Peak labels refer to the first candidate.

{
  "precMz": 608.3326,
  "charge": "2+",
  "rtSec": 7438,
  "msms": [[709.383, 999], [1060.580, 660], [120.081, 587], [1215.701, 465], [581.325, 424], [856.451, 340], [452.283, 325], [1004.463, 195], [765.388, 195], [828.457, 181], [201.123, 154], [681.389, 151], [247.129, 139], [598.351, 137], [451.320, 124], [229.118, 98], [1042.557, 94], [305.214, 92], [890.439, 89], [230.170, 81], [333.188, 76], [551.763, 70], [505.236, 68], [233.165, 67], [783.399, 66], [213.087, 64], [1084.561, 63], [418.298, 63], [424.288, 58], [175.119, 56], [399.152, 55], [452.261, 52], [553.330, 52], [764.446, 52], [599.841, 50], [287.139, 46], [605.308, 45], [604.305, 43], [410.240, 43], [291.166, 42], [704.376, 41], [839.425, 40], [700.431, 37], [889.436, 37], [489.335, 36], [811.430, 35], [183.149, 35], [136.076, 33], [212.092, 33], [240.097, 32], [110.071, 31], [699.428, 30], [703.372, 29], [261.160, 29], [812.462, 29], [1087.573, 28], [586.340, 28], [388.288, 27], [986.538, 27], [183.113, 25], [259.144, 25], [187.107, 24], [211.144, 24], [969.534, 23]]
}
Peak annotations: imm(F) = 120.081, y2-H2O = 229.118, FL-CO internal = 233.165, y2 = 247.129, FL internal = 261.160, intact tag = 305.214, a1 = 424.288, b1 = 452.283, a2 = 553.330, b2 = 581.325, a3 = 681.389, b3 = 709.383, a4 = 828.457, b4-NH3 = 839.425, b4 = 856.451, b5 = 969.534, b6 = 1084.561
Rank 1: [TMTpro]-FEQFLDI
Confidence in the match: confident, 99%
Molecular formula: C52[13C]7H87N9[15N]2O16
Share of listed intensity explained: 50%
Bond coverage: 6 of 6
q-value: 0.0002
From protein: Protein kinase C delta type (Prkcd, P28867)
Residues: 668-674
Organism: Mus musculus
Stretches of unproven order: none

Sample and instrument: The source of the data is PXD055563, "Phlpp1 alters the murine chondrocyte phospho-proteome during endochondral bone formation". The sample comes from Mus musculus. Conditions of this sample: material: chondrocytes; extract: total protein (unenriched); fraction: 05. Enzyme: trypsin. The instrument was Orbitrap Fusion Lumos.